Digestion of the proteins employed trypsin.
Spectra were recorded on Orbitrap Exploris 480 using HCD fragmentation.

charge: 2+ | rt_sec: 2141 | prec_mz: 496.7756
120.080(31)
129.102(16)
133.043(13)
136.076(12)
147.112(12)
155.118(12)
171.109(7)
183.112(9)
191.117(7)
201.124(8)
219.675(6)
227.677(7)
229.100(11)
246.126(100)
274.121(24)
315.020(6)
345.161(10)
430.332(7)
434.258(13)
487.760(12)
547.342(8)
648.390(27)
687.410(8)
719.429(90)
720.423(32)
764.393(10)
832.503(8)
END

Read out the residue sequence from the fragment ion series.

The neutral mass calculated from the precursor m/z 496.7756 and charge 2+ is 991.537 Da.

The y series goes from the C-terminus, and its starting value is water plus a proton (19.018):
y1 147.112: +128.094 = K
y ion 434.258: +287.146 = a gap (could be M + R, or T + W, in either order)
y ion 547.342: +113.084 = L/I
y ion 648.390: +101.048 = T
y ion 719.429: +71.039 = A
y ion 832.503: +113.074 = L/I
Mass difference, last y ion to MH+: 160.04 = C(+57.02)

b ions read from the N-terminal end; the starting point is a proton (1.007):
b2 274.121: +273.114 = a gap (could be C(+57.02) + L/I, or S + W, in either order)
b3 345.161: +71.040 = A

Putting the steps together: C(cam)LATL<gap 287.146>K. This is not a full sequence. Leu and Ile weigh the same, so both are written L.

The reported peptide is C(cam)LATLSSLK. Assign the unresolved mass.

The gap of 287.146 is SSL, calculated 287.148.
Whole peptide: calculated 991.537 Da, measured 991.537.

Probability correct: 0.99
Identified fragments: 147.112 = y1 +K, 434.258 = y4 +SSL, 547.342 = y5 +L, 648.390 = y6 +T, 719.429 = y7 +A, 832.503 = y8 +L, 274.121 = b2 +C(cam)L, 345.161 = b3 +A, 129.102 = y1-H2O, 133.043 = a1, 246.126 = a2, 183.112 = int. LS-H2O, 201.124 = int. LS